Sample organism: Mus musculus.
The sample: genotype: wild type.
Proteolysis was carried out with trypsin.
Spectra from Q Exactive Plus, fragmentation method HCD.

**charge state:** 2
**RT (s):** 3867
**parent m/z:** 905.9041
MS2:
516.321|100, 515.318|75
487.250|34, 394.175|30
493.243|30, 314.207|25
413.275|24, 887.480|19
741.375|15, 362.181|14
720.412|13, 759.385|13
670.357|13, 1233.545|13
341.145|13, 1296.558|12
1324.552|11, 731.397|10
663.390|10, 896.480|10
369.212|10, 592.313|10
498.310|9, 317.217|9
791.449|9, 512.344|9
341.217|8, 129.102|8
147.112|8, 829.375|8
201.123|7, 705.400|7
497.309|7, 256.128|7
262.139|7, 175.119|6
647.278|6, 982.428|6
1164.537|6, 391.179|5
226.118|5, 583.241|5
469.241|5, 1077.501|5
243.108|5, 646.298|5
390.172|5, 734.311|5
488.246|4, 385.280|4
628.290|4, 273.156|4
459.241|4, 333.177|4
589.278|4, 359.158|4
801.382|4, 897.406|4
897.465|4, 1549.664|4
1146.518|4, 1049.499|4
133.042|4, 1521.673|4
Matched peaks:
129.102  y1-H2O
133.042  imm(C(cam))
147.112  y1
262.139  y2
333.177  y3
469.241  y5-H2O
487.250  y5
583.241  b4
647.278  y6
734.311  y7
801.382  a6
829.375  b6
982.428  y9
1146.518  b9-H2O
1296.558  a10
1324.552  b10
1521.673  a13
1549.664  b13
ID: RC[Carbamidomethyl]HEFVTFSC[Carbamidomethyl]PGADK
Reliability: 99%
Chemical formula: C77H115N23O24S2
Calculated monoisotopic mass: 1809.7927 Da
Precursor mass error: +0.5 ppm
Intensity explained: 19%
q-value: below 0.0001
Precursor neutral mass: 1809.794 Da
Order taken from the database: R1-E4, F5-V6, T7-F8, P11-G12